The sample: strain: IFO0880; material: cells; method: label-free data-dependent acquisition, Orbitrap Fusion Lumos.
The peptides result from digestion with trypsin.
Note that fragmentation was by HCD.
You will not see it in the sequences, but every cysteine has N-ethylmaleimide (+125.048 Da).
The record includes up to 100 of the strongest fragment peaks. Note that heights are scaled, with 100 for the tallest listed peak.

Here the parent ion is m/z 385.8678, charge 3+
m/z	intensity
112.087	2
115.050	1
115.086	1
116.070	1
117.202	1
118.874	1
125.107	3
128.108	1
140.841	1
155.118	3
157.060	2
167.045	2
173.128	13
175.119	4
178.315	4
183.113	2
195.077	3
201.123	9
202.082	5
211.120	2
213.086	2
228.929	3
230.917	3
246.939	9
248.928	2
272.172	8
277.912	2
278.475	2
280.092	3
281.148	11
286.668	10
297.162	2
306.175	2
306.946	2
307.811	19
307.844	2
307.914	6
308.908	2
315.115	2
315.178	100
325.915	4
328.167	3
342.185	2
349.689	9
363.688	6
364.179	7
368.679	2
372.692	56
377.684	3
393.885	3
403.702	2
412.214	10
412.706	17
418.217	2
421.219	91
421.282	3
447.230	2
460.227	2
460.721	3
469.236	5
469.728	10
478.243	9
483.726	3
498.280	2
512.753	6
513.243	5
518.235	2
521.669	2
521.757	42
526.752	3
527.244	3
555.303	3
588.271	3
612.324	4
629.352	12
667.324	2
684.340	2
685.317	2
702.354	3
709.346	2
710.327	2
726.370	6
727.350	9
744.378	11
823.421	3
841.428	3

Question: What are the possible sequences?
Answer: LSNPN(+0.98)GGSRPR
Probability correct: 99%
Alternatives: none close

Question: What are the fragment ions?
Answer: Imm-R-NH3 at 112.087 | int(GG) at 115.050 | a2 at 173.128 | y1 at 175.119 | b2-H2O at 183.113 | b2 at 201.123 | int(SN) at 202.082 | int(PN(+0.98)) at 213.086 | y2 at 272.172 | y8+++ at 281.148 | y5++ at 286.668 | y6-H2O++ at 306.175 | y6++ at 315.178 | y7-H2O++ at 363.688 | y7-NH3++ at 364.179 | y7++ at 372.692 | b4 at 412.214 | y8-NH3++ at 412.706 | y8++ at 421.219 | y9-H2O++ at 469.236 | y9-NH3++ at 469.728 | y9++ at 478.243 | y4-NH3 at 498.280 | y10-H2O++ at 512.753 | y10-NH3++ at 513.243 | y10++ at 521.757 | b5 at 527.244 | y5-NH3 at 555.303 | y6-NH3 at 612.324 | y6 at 629.352 | y7-H2O at 726.370 | y7-NH3 at 727.350 | y7 at 744.378 | y8-H2O at 823.421 | y8 at 841.428